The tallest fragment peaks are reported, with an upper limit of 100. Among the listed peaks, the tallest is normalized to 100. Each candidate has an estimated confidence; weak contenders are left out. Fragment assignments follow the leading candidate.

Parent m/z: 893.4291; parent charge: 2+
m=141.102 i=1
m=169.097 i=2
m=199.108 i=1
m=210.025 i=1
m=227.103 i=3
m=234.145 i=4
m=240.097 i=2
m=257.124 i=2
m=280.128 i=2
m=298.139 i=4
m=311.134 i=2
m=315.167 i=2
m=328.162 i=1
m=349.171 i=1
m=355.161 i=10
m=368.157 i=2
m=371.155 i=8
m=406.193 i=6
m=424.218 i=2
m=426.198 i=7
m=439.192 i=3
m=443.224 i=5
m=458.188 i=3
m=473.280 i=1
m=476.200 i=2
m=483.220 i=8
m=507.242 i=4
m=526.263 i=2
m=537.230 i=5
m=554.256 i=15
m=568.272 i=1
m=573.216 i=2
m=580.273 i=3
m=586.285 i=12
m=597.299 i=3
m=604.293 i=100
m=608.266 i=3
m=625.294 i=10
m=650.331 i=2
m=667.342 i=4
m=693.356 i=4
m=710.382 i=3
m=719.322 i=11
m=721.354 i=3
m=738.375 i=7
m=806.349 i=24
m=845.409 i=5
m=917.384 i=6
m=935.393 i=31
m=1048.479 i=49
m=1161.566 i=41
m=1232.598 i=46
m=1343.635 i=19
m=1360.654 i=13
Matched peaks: y(2) +SK = 234.15; y(3) +D = 349.17; y(4) +G = 406.19; y(5) +T = 507.24; y(6) +P = 604.29; y(7) +D = 719.32; y(8) +S = 806.35; y(9) +E = 935.39; y(10) +L = 1048.48; y(11) +L = 1161.57; y(12) +A = 1232.60; y(13) +Q = 1360.65; b(2) +AP = 169.10; b(3) +E = 298.14; b(4) +Q = 426.20; b(5) +Q = 554.26; b(6) +A = 625.29; b(7) +L = 738.38; y(6)-H2O = 586.29; y(9)-H2O = 917.38; y(13)-NH3 = 1343.64; b(3)-H2O = 280.13; b(5)-NH3 = 537.23; b(6)-NH3 = 608.27; b(7)-NH3 = 721.35; a(2) = 141.10; a(5) = 526.26; a(6) = 597.30; a(7) = 710.38; int(PT) = 199.11; int(PE) = 227.10; int(QQ) = 257.12; int(QQA) = 328.16; int(PEQ) = 355.16; int(DPTG) = 371.16; int(PTGDS) = 458.19; int(PEQQ) = 483.22; int(PEQQAL) = 667.34
Putative IDs:
* APEQQALLESDPTGDSK, high
Elemental formula: C74H120N20O31 | Bond coverage: 14 of 16 | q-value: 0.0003 | Species: Chlamydomonas reinhardtii

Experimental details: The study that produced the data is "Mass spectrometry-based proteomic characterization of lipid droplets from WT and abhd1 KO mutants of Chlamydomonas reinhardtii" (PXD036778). Biological source: Chlamydomonas reinhardtii. Sample conditions: material: isolated lipid droplets; treatment: nitrogen starvation; genotype: abhd1-1 knockout. Enzyme: trypsin. Acquisition was done on Q Exactive HF.